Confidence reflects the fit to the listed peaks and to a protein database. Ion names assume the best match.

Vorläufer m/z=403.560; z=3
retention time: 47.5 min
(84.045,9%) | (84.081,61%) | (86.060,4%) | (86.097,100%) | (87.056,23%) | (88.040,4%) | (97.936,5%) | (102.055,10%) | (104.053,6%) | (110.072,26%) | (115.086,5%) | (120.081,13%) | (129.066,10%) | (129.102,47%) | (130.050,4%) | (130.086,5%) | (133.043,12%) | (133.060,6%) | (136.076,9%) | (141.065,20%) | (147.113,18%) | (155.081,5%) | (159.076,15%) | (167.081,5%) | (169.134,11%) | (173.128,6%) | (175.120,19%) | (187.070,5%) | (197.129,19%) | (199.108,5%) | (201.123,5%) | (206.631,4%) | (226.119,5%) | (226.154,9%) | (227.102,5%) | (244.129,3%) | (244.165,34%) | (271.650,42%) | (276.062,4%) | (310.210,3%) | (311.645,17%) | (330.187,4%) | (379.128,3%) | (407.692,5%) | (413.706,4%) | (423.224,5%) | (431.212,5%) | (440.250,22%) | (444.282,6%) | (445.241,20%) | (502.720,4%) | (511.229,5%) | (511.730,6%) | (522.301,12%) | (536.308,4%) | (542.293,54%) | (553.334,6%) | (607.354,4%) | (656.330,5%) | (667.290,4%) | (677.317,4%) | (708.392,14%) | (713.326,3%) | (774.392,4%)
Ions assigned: imm(L/I) at 86.097; imm(K-17) at 84.081; y6 at 542.293; y1-18 at 129.102; y6^2 at 271.650; y2 at 244.165; imm(N) at 87.056; b4 at 440.250; y5 at 445.241; internal-PV at 197.129; y1 at 147.113; internal-PV-28 at 169.134; y2-18 at 226.154; b5 at 553.334; internal-PG at 155.081; b4-17 at 423.224; y1-17 at 130.086; b2-17 at 227.102; y7 at 656.330; b2-18 at 226.119; a1 at 88.040; b5-17 at 536.308; b2 at 244.129; internal-PVI at 310.210
Proposed sequence: DKPVINPGGSPK 99%
Modifications: none
Molecular formula: C53H89N15O17
Matched intensity: 62%
Bonds covered: 7 of 11
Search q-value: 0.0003
From protein: Uncharacterized protein (NEMVEDRAFT_v1g241555, A7RYG2)
Organism: Nematostella vectensis
Measured neutral mass: 1207.658 Da
Order taken from the database: D1-K2, P3-V4, G8-S10

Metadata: The sample is from Nematostella vectensis. The peptides come from proteins digested with trypsin. The peptide ions were fragmented by HCD; the mass spectrometer was Q Exactive.